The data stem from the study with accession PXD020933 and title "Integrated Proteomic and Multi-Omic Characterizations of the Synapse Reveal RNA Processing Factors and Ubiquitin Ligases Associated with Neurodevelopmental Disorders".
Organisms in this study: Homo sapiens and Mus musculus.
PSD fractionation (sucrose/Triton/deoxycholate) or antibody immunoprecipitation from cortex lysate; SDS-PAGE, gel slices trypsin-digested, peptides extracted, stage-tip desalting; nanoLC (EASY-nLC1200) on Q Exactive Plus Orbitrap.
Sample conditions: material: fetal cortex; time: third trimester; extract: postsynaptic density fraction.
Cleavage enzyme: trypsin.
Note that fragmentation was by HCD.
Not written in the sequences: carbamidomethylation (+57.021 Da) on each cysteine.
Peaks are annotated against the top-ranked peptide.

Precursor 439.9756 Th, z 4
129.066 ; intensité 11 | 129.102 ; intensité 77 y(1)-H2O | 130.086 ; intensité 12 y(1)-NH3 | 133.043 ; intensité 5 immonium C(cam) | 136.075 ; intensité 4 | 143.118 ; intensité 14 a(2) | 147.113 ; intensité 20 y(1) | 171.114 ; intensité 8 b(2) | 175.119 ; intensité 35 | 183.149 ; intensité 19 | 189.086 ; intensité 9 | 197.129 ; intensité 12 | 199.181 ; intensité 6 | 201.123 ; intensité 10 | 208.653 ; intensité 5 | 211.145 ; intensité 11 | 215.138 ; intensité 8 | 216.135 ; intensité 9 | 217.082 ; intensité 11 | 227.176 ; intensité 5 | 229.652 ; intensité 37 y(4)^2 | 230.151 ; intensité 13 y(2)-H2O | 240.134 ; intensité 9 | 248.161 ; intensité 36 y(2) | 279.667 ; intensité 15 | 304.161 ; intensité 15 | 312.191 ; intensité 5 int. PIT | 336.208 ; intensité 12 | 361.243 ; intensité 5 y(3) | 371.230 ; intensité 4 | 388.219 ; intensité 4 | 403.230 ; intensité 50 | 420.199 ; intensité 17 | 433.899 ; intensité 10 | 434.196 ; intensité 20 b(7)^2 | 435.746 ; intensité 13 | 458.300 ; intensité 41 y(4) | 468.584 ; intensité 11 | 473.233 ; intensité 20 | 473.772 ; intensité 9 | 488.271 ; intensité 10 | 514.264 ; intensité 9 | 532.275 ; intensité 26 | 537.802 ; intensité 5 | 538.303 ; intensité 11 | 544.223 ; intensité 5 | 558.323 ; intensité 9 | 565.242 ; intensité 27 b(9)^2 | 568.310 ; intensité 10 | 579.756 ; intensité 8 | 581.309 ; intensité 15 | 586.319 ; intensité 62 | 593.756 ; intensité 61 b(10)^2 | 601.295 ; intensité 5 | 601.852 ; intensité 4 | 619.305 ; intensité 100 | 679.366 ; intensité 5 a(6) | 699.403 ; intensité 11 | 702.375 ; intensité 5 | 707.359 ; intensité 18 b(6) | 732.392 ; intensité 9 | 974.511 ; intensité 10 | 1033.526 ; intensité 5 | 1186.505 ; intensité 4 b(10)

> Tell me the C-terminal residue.
It is lysine (K).

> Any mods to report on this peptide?
None.

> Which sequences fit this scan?
  VANREHCFDGIPITK, probability 0.99

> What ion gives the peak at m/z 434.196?
The ion b(7)^2 gives the peak at m/z 434.196; it corresponds to the first 7 residues (VANREHC), charge 2+.

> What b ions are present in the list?
b2, b6, b7, b9 and b10.

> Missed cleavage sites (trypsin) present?
No cut occurred after R4, so the count is 1.

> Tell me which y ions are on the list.
y1, y2, y3 and y4.